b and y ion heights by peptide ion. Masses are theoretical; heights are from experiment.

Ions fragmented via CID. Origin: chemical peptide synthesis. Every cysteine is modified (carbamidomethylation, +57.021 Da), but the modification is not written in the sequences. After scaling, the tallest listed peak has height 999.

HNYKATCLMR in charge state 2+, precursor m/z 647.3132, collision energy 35
252.109	270	b2
415.172	146	b3
419.243	42	y3
440.231	83	y7^2+
521.762	83	y8^2+
543.267	104	b4
560.257	21	b9^2+
579.274	999	y4
614.305	166	b5
680.322	250	y5
751.359	645	y6
879.454	437	y7
988.467	21	b8
1042.517	812	y8
1119.507	83	b9
1156.560	146	y9

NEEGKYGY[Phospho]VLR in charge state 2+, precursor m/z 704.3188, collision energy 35
244.093	80	b2
288.203	30	y2
373.135	130	b3
387.271	70	y3
425.697	10	y6^2+
430.157	70	b4
489.744	60	y7^2+
518.255	140	y8^2+
558.252	70	b5
582.776	200	y9^2+
630.301	70	y4
647.297	90	y10^2+
687.323	699	y5
721.315	110	b6
778.337	20	b7
850.386	999	y6
978.481	120	y7
1021.366	50	b8
1035.502	450	y8
1120.435	30	b9
1164.545	50	y9
1233.519	70	b10

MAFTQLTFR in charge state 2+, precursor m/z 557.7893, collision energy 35
175.119	154	y1
203.085	230	b2
322.187	369	y2
332.692	15	y5^2+
350.153	307	b3
423.235	538	y3
451.201	169	b4
456.751	676	y7^2+
492.269	46	y8^2+
536.319	476	y4
579.260	154	b5
664.378	430	y5
692.344	246	b6
765.425	692	y6
793.391	169	b7
912.494	999	y7
940.460	61	b8
983.531	200	y8

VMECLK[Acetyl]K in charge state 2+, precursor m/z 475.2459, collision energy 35
147.113	40	y1
231.116	200	b2
317.218	80	y2
360.159	70	b3
402.193	20	b6^2+
425.712	160	y6^2+
430.302	50	y3
520.189	20	b4
590.333	140	y4
633.273	40	b5
719.376	999	y5
803.379	160	b6
850.416	90	y6

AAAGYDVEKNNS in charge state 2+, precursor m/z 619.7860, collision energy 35
214.119	50	b3
220.093	40	y2
271.140	40	b4
334.136	60	y3
434.203	230	b5
453.222	10	b9^2+
462.231	310	y4
484.720	60	y8^2+
510.243	140	b10^2+
513.230	40	y9^2+
549.230	480	b6
567.265	999	b11^2+
584.267	130	y11^2+
591.273	390	y5
648.299	300	b7
690.342	220	y6
777.341	300	b8
805.369	490	y7
905.436	200	b9
968.432	130	y8
1019.479	220	b10
1025.453	160	y9
1096.491	70	y10
1133.522	20	b11

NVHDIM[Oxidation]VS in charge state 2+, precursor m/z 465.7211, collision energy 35
205.118	100	y2
214.119	10	b2
352.154	40	y3
363.666	130	b6^2+
413.200	999	b7^2+
579.289	40	b5
580.265	20	y5
717.324	10	y6
726.324	290	b6
825.392	80	b7

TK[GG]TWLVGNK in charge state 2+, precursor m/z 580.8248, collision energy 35
209.126	10	y4^2+
261.156	110	y2
265.668	20	y5^2+
316.164	20	b4^2+
318.177	360	y3
344.193	320	b2
358.708	20	y6^2+
372.706	70	b5^2+
409.232	20	y7^2+
417.246	280	y4
422.240	10	b6^2+
445.241	120	b3
450.751	40	b7^2+
507.772	50	b8^2+
530.330	270	y5
631.320	60	b4
716.409	240	y6
744.404	160	b5
817.457	999	y7
843.472	340	b6
900.494	70	b7
1014.537	90	b8

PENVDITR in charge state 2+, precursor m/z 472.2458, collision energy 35
175.119	40	y1
227.103	240	b2
276.167	80	y2
341.146	170	b3
359.198	20	y6^2+
389.251	320	y3
423.719	40	y7^2+
440.214	140	b4
504.278	420	y4
555.241	150	b5
603.346	200	y5
668.325	360	b6
717.389	999	y6
846.432	230	y7

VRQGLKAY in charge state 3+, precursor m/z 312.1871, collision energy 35
128.592	140	b2^2+
182.081	245	y1
192.621	140	b3^2+
221.132	123	b4^2+
247.652	105	y4^2+
253.118	70	y2
256.177	298	b2
276.163	140	y5^2+
277.674	105	b5^2+
340.192	175	y6^2+
341.722	70	b6^2+
377.240	648	b7^2+
381.213	526	y3
384.235	105	b3
418.243	999	y7^2+
441.257	105	b4
494.297	158	y4
551.319	140	y5
554.341	18	b5

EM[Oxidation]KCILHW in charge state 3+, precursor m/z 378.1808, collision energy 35
205.097	62	y1
228.124	75	y3^2+
284.666	162	y4^2+
339.651	12	b5^2+
342.156	162	y2
364.681	37	y5^2+
428.729	112	y6^2+
455.240	999	y3
464.723	62	b7^2+
502.246	37	y7^2+
568.324	125	y4

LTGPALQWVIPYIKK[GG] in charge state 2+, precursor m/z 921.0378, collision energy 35
261.156	10	y1
389.251	130	y2
440.250	20	b5
502.335	100	y3
553.334	40	b6
665.398	30	y4
681.393	40	b7
736.935	10	y11^2+
762.451	999	y5
785.461	80	y12^2+
790.964	10	b14^2+
813.972	190	y13^2+
864.496	90	y14^2+
867.472	50	b8
875.535	330	y6
966.541	130	b9
974.603	170	y7
1079.625	250	b10
1160.683	250	y8
1176.678	10	b11
1288.741	140	y9
1339.741	30	b12
1401.825	40	y10
1452.825	70	b13
1580.920	20	b14

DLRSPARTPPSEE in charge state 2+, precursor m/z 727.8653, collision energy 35
385.219	20	b3
461.188	10	y4
558.241	100	y5
613.810	20	y11^2+
640.341	20	b6
654.339	70	b12^2+
659.288	20	y6
670.352	999	y12^2+
983.479	40	y9
1070.511	50	y10